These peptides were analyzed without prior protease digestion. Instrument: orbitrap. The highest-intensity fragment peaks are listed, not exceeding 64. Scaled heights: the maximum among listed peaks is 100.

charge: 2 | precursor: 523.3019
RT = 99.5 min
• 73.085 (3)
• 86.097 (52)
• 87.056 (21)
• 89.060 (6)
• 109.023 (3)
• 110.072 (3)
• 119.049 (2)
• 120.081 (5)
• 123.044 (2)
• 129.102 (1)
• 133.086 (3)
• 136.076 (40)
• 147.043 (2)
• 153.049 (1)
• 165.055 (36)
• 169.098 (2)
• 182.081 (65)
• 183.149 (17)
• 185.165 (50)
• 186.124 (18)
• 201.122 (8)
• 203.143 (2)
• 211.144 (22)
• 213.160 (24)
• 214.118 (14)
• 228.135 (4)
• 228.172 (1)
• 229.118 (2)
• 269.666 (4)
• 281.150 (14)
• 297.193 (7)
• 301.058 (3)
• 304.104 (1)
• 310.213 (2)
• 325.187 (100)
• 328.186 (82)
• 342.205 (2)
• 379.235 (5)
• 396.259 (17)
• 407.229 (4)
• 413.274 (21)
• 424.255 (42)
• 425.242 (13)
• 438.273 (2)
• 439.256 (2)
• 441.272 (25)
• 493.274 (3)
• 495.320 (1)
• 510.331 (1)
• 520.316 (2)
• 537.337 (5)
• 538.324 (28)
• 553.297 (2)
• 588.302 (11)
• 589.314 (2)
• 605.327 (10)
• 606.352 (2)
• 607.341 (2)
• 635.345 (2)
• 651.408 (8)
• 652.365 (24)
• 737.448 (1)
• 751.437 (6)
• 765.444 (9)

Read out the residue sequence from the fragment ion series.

From precursor m/z 523.3019 and charge 2+, the neutral mass comes to 1044.589 Da.

Take water plus a proton (19.018) as the start and read the y series from the C-terminus:
y1 182.081: +163.063 = Y
y2 281.150: +99.069 = V
y ion 605.327: +324.177 = a stretch of undetermined residues
From the last y ion to the whole peptide (MH+): 440.27 = a stretch of undetermined residues

b ions in order from the N-terminus, measured from a proton (1.007):
b2 213.160: +212.153 = maybe L/I + V; order not shown
b3 328.186: +115.026 = D
b4 441.272: +113.086 = L/I
b5 538.324: +97.052 = P
b6 651.408: +113.084 = L/I
b7 765.444: +114.036 = N
Subtracting water and the last b ion from MH+: 262.14 = maybe V + Y; order not shown

Combined: <gap 212.153>DLPLNVY. These steps give only the mass of each gap. Read L as L or I.

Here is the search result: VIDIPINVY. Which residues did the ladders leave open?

212.153 Da is VI, whose residues add up to 212.152.
Whole peptide: calculated 1044.586 Da, measured 1044.589.

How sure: 0.99
Fragment ions: y(1) 182.081, y(2) 281.150, y(5) 605.327, b(2) 213.160, b(3) 328.186, b(4) 441.272, b(5) 538.324, b(6) 651.408, b(7) 765.444, y(5)-NH3 588.302, b(5)-H2O 520.316, a(2) 185.165, a(4) 413.274, a(5) 510.331, int(IP-CO) 183.149, int(NV-CO) 186.124, int(ID-CO) 201.122, int(IP) 211.144, int(NV) 214.118, int(IN) 228.135, int(ID) 229.118, int(PIN) 325.187, int(IDI) 342.205, int(PINV) 424.255, int(IPIN) 438.273, int(IDIP) 439.256, L/I immonium 86.097, N immonium 87.056, Y immonium 136.076